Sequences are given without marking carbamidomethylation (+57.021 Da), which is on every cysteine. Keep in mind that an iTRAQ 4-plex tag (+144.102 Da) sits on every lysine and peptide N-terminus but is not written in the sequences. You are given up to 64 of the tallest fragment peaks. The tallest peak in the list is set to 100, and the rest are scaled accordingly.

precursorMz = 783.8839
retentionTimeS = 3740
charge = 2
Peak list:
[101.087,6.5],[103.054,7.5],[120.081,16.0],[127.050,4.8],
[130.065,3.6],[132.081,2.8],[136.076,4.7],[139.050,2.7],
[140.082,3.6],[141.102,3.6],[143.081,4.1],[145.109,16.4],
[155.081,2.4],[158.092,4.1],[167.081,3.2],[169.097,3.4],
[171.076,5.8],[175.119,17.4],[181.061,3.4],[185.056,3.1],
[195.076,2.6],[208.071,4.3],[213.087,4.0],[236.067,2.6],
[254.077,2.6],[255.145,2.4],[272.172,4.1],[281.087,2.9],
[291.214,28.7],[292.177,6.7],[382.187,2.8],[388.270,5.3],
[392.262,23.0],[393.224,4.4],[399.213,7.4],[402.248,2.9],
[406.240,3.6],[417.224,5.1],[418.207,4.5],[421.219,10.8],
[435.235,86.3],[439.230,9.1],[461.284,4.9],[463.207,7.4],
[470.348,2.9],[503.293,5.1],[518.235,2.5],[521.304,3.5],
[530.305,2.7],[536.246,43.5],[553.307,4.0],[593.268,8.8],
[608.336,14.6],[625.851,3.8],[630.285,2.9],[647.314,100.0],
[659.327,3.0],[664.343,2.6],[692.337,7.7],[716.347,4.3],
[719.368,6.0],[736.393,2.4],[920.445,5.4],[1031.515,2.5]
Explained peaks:
m/z 175.119: y1
m/z 272.172: y2
m/z 435.235: y3
m/z 647.314: y5
m/z 1031.515: y9
m/z 292.177: b1
m/z 421.219: b2
m/z 536.246: b3
m/z 593.268: b4
m/z 692.337: b5
m/z 920.445: b7
m/z 158.092: y1-NH3
m/z 255.145: y2-NH3
m/z 417.224: y3-H2O
m/z 418.207: y3-NH3
m/z 630.285: y5-NH3
m/z 518.235: b3-H2O
m/z 393.224: a2
m/z 664.343: a5
m/z 213.087: int(DP)
m/z 120.081: immonium F
m/z 136.076: immonium Y
m/z 145.109: cleaved tag
Rank 1: FEDGVLDPDYPR (0.99)
Mods: only the fixed ones | Molecular formula: C68[13C]3H103N16[15N]O23 | Calculated mass: 1565.7484 Da | Precursor error: +3.1 ppm | Share of listed intensity explained: 62% | Protein match: Vitronectin (VTN, P04004) | Organism: Homo sapiens | Stretches of unproven order: L6-D7, P8-D9

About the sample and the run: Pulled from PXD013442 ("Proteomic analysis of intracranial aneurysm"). Organism(s): Homo sapiens. The sample was digested using trypsin. MS instrument: LTQ Orbitrap | fragmentation: HCD.